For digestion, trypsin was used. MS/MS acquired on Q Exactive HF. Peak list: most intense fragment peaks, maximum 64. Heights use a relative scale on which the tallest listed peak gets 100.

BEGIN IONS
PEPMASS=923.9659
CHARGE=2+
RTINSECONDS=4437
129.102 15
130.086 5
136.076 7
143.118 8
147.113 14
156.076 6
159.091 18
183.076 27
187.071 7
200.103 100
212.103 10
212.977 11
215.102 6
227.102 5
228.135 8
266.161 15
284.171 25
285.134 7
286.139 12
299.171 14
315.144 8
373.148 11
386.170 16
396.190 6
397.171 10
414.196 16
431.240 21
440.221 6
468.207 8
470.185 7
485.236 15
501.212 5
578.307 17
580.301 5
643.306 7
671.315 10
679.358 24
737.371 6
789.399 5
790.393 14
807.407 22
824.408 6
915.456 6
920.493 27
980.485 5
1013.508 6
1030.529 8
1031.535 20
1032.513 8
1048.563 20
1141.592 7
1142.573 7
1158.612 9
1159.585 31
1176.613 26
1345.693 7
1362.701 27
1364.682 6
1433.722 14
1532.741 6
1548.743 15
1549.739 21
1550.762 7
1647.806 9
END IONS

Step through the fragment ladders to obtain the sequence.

The neutral mass calculated from the precursor m/z 923.9659 and charge 2+ is 1845.917 Da.

Reading the y ions from the C-terminus, with water plus a proton (19.018) as the start:
y1 147.113: +128.095 = K
y2 284.171: +137.058 = H
y3 431.240: +147.069 = F
y4 578.307: +147.067 = F
y5 679.358: +101.051 = T
y6 807.407: +128.049 = Q
y7 920.493: +113.086 = L/I
y8 1048.563: +128.070 = Q
y9 1176.613: +128.050 = Q
y10 1362.701: +186.088 = W
y11 1433.722: +71.021 = A
y12 1548.743: +115.021 = D
y13 1647.806: +99.063 = V
Subtract the last y ion from the whole peptide (MH+): 199.12 = a gap consistent with A + K

b series, read from the N-terminus, starting from a proton (1.007):
b2 200.103: +199.096 = a gap consistent with A + Q
b3 299.171: +99.068 = V
b4 414.196: +115.025 = D
b5 485.236: +71.040 = A
b6 671.315: +186.079 = W

So far the sequence reads (199.096 Da)VDAWQQLQTFFHK, with masses in place of the unread parts. Any L could be I.

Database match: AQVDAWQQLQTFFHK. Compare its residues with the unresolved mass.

AQ accounts for the 199.096 gap (calc. 199.096).
Calculated mass 1845.916 Da; observed 1845.917 Da.

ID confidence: almost certain
Explained peaks:
* 147.113 = y1
* 284.171 = y2
* 431.240 = y3
* 578.307 = y4
* 679.358 = y5
* 807.407 = y6
* 920.493 = y7
* 1048.563 = y8
* 1176.613 = y9
* 1362.701 = y10
* 1433.722 = y11
* 1548.743 = y12
* 1647.806 = y13
* 824.408 = y13^2
* 200.103 = b2
* 299.171 = b3
* 414.196 = b4
* 485.236 = b5
* 671.315 = b6
* 129.102 = y1-H2O
* 130.086 = y1-NH3
* 266.161 = y2-H2O
* 789.399 = y6-H2O
* 790.393 = y6-NH3
* 1030.529 = y8-H2O
* 1031.535 = y8-NH3
* 1158.612 = y9-H2O
* 1159.585 = y9-NH3
* 580.301 = y9-NH3^2
* 1345.693 = y10-NH3
* 183.076 = b2-NH3
* 396.190 = b4-H2O
* 397.171 = b4-NH3
* 468.207 = b5-NH3
* 915.456 = parent-NH3^2
* 187.071 = internal DA
* 215.102 = internal VD
* 228.135 = internal QV
* 285.134 = internal FH
* 286.139 = internal VDA
* 315.144 = internal WQ
* 373.148 = internal DAW
* 159.091 = Imm-W
* 1549.739 = y12 M+1